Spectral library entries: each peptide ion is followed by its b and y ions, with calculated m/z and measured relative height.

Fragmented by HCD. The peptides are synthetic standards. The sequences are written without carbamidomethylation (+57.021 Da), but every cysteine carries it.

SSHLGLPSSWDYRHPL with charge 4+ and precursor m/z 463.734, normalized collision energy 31
132.102,4% [y1]
175.071,3% [b2]
229.155,100% [y2]
312.130,27% [b3]
343.193,42% [y5^2]
366.214,5% [y3]
419.872,30% [y10^3]
425.214,12% [b4]
482.236,86% [b5]
493.746,10% [y7^2]
537.262,23% [y8^2]
580.778,60% [y9^2]
595.320,39% [b6]
629.304,59% [y10^2]
685.378,27% [y5]
800.405,23% [y6]
986.484,3% [y7]
1073.516,8% [y8]
1160.548,4% [y9]

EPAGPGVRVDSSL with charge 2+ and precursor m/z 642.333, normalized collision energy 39
132.102,53% [y1]
219.134,45% [y2]
227.103,17% [b2]
298.140,6% [b3]
306.166,5% [y3]
465.256,12% [y9^2]
577.812,4% [y12^2]
676.362,33% [y6]
775.431,15% [y7]
832.452,51% [y8]
929.505,100% [y9]
978.500,4% [b10]
986.527,84% [y10]
1057.564,85% [y11]
1154.616,5% [y12]

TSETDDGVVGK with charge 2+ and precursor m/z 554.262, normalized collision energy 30
147.113,41% [y1]
189.087,78% [b2]
204.134,67% [y2]
303.203,43% [y3]
318.130,12% [b3]
395.701,5% [y8^2]
459.293,17% [y5]
460.222,11% [y9^2]
503.738,6% [y10^2]
574.320,31% [y6]
689.346,48% [y7]
790.394,100% [y8]
805.321,6% [b8]
919.437,86% [y9]
1006.469,24% [y10]

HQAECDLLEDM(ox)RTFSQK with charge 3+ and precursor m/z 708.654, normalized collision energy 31
147.113,37% [y1]
233.606,2% [b4^2]
266.125,100% [b2]
275.171,9% [y2]
313.621,1% [b5^2]
337.162,15% [b3]
362.203,23% [y3]
371.135,6% [b6^2]
427.677,5% [b7^2]
457.232,42% [y7^2]
466.204,19% [b4]
484.219,4% [b8^2]
509.272,7% [y4]
514.745,8% [y8^2]
548.740,1% [b9^2]
579.266,6% [y9^2]
610.320,7% [y5]
626.235,5% [b5]
635.808,10% [y10^2]
692.350,24% [y11^2]
741.262,72% [b6]
749.864,7% [y12^2]
757.822,2% [b12^2]
766.421,5% [y6]
808.346,7% [b13^2]
829.879,14% [y13^2]
854.346,56% [b7]
881.880,10% [b14^2]
894.401,18% [y14^2]
913.456,12% [y7]
925.396,11% [b15^2]
929.919,74% [y15^2]
967.430,15% [b8]
989.425,11% [b16^2]
993.948,27% [y16^2]
1028.483,13% [y8]
1096.473,5% [b9]
1157.526,16% [y9]
1211.500,18% [b10]
1270.610,8% [y10]

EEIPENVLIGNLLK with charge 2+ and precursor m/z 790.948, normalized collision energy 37
147.113,9% [y1]
259.092,100% [b2]
260.197,13% [y2]
372.177,2% [b3]
373.281,6% [y3]
487.324,8% [y4]
544.345,45% [y5]
605.364,7% [y11^2]
657.429,32% [y6]
770.513,39% [y7]
869.582,9% [y8]
983.625,21% [y9]
1112.667,11% [y10]
1209.720,35% [y11]
1322.804,1% [y12]

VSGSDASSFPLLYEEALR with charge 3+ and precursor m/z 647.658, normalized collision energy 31
175.119,24% [y1]
187.108,7% [b2]
288.203,7% [y2]
359.240,11% [y3]
446.188,3% [b5]
488.283,25% [y4]
552.308,14% [y9^2]
617.325,39% [y5]
691.289,4% [b8]
780.389,100% [y6]
838.358,17% [b9]
893.473,52% [y7]
935.411,4% [b10]
1006.557,17% [y8]
1048.495,7% [b11]
1103.609,33% [y9]

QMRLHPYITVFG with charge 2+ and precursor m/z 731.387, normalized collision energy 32
223.108,27% [y2]
322.176,1% [y3]
382.205,17% [b6^2]
416.207,3% [b3]
463.737,78% [b7^2]
520.279,48% [b8^2]
529.292,4% [b4]
570.803,44% [b9^2]
620.337,11% [b10^2]
666.350,100% [b5]
667.358,25% [y11^2]
693.871,2% [b11^2]
763.403,2% [b6]
926.466,12% [b7]
1039.551,12% [b8]
1140.598,6% [b9]
1239.667,8% [b10]

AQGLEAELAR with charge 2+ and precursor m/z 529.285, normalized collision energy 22
175.119,3% [y1]
200.103,51% [b2]
246.156,4% [y2]
257.124,13% [b3]
359.240,4% [y3]
370.208,10% [b4]
401.227,1% [y7^2]
429.738,1% [y8^2]
488.283,8% [y4]
493.767,10% [y9^2]
499.251,6% [b5]
559.320,20% [y5]
570.288,2% [b6]
688.362,36% [y6]
699.331,1% [b7]
801.446,9% [y7]
812.415,1% [b8]
858.468,100% [y8]
883.452,1% [b9]
986.527,1% [y9]

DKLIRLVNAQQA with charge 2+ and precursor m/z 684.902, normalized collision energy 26
218.114,45% [y2]
244.129,14% [b2]
346.172,12% [y3]
357.213,9% [b3]
417.209,5% [y4]
470.297,6% [b4]
476.801,4% [b8^2]
512.319,8% [b9^2]
531.252,10% [y5]
576.348,45% [b10^2]
626.398,17% [b5]
627.388,7% [y11^2]
640.378,100% [b11^2]
739.482,5% [b6]
743.405,3% [y7]
838.551,44% [b7]
899.506,10% [y8]
952.594,32% [b8]
1012.590,14% [y9]
1023.631,37% [b9]
1125.674,18% [y10]
1151.690,96% [b10]

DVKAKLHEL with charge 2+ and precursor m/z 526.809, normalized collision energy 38
132.102,68% [y1]
215.103,14% [b2]
261.145,7% [y2]
343.198,5% [b3]
396.740,13% [b7^2]
398.203,100% [y3]
414.235,19% [b4]
419.761,47% [y7^2]
461.261,10% [b8^2]
469.295,17% [y8^2]
511.287,25% [y4]
639.382,24% [y5]
655.414,3% [b6]
710.420,61% [y6]
792.473,5% [b7]
838.515,31% [y7]

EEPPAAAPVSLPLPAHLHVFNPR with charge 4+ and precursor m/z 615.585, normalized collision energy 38
175.119,3% [y1]
259.092,8% [b2]
272.172,10% [y2]
340.523,1% [y8^3]
356.145,2% [b3]
385.209,4% [y6^2]
386.215,6% [y3]
396.553,3% [y10^3]
441.751,2% [y7^2]
453.198,1% [b4]
466.598,2% [y12^3]
510.280,22% [y8^2]
524.235,1% [b5]
533.283,14% [y4]
545.799,7% [y9^2]
594.325,100% [y10^2]
632.352,14% [y5]
650.867,8% [y11^2]
666.309,30% [b7]
699.394,29% [y12^2]
734.416,1% [y21^3]
755.936,2% [y13^2]
763.362,1% [b8]
769.410,33% [y6]
799.452,5% [y14^2]
848.986,1% [y15^2]
882.494,17% [y7]
897.512,2% [y16^2]
949.463,1% [b10]
1019.553,6% [y8]
1090.590,4% [y9]
1187.643,18% [y10]
1300.727,2% [y11]
1397.780,4% [y12]